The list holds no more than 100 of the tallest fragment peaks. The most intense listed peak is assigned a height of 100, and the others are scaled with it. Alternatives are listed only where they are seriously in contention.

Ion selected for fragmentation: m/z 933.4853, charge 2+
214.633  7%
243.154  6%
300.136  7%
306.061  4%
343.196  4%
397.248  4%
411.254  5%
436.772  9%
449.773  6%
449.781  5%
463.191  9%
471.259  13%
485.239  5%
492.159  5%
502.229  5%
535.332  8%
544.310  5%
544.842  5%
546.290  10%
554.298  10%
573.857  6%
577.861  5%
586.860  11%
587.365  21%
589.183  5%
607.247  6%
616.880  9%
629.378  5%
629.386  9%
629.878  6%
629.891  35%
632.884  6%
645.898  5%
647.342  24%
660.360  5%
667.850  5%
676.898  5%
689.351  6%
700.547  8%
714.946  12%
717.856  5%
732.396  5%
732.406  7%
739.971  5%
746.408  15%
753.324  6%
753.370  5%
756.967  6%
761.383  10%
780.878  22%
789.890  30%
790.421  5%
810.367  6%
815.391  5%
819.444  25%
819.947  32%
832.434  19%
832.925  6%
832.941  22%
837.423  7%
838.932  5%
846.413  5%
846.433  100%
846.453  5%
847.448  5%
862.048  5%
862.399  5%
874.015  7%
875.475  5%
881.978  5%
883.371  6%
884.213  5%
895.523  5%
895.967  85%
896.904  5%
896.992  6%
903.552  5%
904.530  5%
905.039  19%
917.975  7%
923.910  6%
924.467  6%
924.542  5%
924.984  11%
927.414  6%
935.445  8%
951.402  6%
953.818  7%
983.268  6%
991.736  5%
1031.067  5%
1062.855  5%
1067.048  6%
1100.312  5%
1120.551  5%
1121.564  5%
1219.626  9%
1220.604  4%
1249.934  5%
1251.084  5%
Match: [Acetyl]-GEPHGSMRILVTGGSGLVG (confidence 0.99)
Modifications: acetylation on the N-terminus; Formula: C79H132N24O26S; Monoisotopic mass: 1864.9465 Da; Matched intensity: 43%; Backbone bonds with an ion: 12 of 18; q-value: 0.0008; Source protein: GDP-L-fucose synthase (Gfus, P23591); Residues: 2-20; Precursor neutral mass: 1864.956 Da
Peak labels: 463.191 [b4], 471.259 [y6-H2O], 546.290 [y7], 607.247 [b6], 647.342 [y8], 689.351 [b13++], 717.856 [b14++], 746.408 [y9], 761.383 [b15++], 780.878 [b16-H2O++], 789.890 [b16++], 819.444 [y17++], 819.947 [y17++ 13C], 837.423 [b17-H2O++], 846.433 [b17++], 895.967 [b18++], 924.467 [precursor-H2O++], 1120.551 [b10], 1121.564 [b10 13C], 1219.626 [b11]

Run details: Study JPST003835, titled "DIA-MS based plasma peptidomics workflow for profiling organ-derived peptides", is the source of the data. The sample was taken from Mus musculus. Sample details: material: pancreas; extract: endogenous peptide extract. Take into account that no protease digestion was applied to these peptides. The instrument was timsTOF HT.